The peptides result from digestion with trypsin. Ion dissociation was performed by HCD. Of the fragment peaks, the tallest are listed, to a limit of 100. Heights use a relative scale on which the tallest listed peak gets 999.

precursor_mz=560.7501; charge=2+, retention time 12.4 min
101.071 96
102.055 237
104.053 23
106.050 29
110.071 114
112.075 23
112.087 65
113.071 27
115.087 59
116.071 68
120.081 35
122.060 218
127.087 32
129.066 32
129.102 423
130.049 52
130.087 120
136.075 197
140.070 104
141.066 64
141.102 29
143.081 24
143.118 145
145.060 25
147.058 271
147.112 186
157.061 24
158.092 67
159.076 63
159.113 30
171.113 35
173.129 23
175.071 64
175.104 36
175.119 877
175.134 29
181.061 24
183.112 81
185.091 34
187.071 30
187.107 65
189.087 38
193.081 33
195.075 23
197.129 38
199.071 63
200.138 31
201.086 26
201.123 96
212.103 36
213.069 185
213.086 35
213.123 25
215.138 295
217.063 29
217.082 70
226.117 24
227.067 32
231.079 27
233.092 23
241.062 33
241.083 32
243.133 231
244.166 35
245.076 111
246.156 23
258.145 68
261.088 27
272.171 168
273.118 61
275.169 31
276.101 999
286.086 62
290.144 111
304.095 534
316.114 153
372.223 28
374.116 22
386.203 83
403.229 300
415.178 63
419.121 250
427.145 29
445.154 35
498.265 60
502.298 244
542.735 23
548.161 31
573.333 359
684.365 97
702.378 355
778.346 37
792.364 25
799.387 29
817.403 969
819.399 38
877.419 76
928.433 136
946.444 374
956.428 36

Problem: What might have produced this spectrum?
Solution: (carb)-MEDEAVLDR
Confidence in the match: 0.99

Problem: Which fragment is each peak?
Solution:
102.055 E immonium
104.053 M immonium
112.087 R-NH3 immonium
143.118 int. AV-CO
147.058 a1
158.092 y1-NH3
171.113 int. AV
175.119 y1
201.086 int. EA
217.082 int. ED-CO
227.067 int. ED-H2O
245.076 int. ED
273.118 y2-NH3
276.101 a2
286.086 b2-H2O
290.144 y2
304.095 b2
316.114 int. DEA
374.116 int. EDE
386.203 y3-NH3
403.229 y3
415.178 int. DEAV
419.121 b3
445.154 int. EDEA
502.298 y4
548.161 b4
573.333 y5
684.365 y6-H2O
702.378 y6
799.387 y7-H2O
817.403 y7
928.433 y8-H2O
946.444 y8

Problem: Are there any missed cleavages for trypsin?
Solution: No, none.

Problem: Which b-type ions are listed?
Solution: b2, b3 and b4.

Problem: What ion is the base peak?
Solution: The signal at m/z 276.101 is annotated a2: the first 2 residues (ME), charge 1+, minus CO.

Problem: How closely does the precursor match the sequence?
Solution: Calculation gives m/z 560.7506, hence an error of -0.9 ppm.